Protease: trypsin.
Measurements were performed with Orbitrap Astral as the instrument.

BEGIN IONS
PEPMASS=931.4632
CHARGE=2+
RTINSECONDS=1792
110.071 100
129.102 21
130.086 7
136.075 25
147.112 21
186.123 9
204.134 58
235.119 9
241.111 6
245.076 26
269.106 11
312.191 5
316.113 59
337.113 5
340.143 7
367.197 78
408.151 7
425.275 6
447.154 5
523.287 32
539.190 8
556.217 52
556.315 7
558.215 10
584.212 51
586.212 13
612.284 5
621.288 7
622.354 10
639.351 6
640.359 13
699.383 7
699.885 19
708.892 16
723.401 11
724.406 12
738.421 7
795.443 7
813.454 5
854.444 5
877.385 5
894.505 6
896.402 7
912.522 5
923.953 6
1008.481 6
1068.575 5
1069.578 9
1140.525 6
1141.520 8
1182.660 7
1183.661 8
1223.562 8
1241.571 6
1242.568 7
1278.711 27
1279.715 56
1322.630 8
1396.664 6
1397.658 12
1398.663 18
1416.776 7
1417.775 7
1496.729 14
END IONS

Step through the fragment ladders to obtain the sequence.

The precursor, m/z 931.4632 with charge state 2+, has neutral mass 1860.912 Da.

Here is the y series, read from the C-terminus and starting from water plus a proton (19.018):
y1 147.112: +128.094 = K
y2 204.134: +57.022 = G
y3 367.197: +163.063 = Y
y ion 523.287: +156.090 = a mass that would fit R, or G + V
y ion 622.354: +99.067 = V
y ion 723.401: +101.047 = T
y ion 854.444: +131.043 = M
y ion 1068.575: +214.131 = a mass that would fit L/I + T
y ion 1278.711: +210.136 = a mass that would fit L/I + P
Step from the last y ion to MH+: 583.21 = a gap of unknown composition

b ions read from the N-terminal end; the starting point is a proton (1.007):
b2 245.076: +244.069 = a mass that would fit D + E, or M(+15.99) + P
b3 316.113: +71.037 = A
b4 447.154: +131.041 = M
b5 584.212: +137.058 = H
b ion 1008.481: +424.269 = a gap of unknown composition
b ion 1396.664: +388.183 = a gap of unknown composition

Joining the ladders at b 1396.664 and y 523.287: 57.02 = G
Joining the ladders at b 1396.664 and y 367.197: 99.07 = V

Sequence with mass gaps: (244.069 Da)AMH(210.136 Da)(214.131 Da)MTVGVYGK.

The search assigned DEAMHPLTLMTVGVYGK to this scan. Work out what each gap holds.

The gap of 244.069 is DE, calculated 244.070.
The gap of 210.136 is PL, calculated 210.137.
The gap of 214.131 is TL, calculated 214.132.
Calculated mass 1860.911 Da; observed 1860.912 Da.

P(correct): 0.99
Annotated peaks: 147.112 -> y1 | 204.134 -> y2 | 367.197 -> y3 | 523.287 -> y5 | 622.354 -> y6 | 723.401 -> y7 | 854.444 -> y8 | 1068.575 -> y10 | 1278.711 -> y12 | 245.076 -> b2 | 316.113 -> b3 | 447.154 -> b4 | 584.212 -> b5 | 1008.481 -> b9 | 1396.664 -> b13 | 129.102 -> y1-18 | 130.086 -> y1-17 | 186.123 -> y2-18 | 699.383 -> y13-18^2 | 877.385 -> b8-18 | 556.217 -> a5 | 235.119 -> int HP | 241.111 -> int MH-28 | 269.106 -> int MH | 312.191 -> int PLT | 340.143 -> int AMH | 425.275 -> int PLTL | 556.315 -> int PLTLM | 110.071 -> imm(H) | 136.075 -> imm(Y)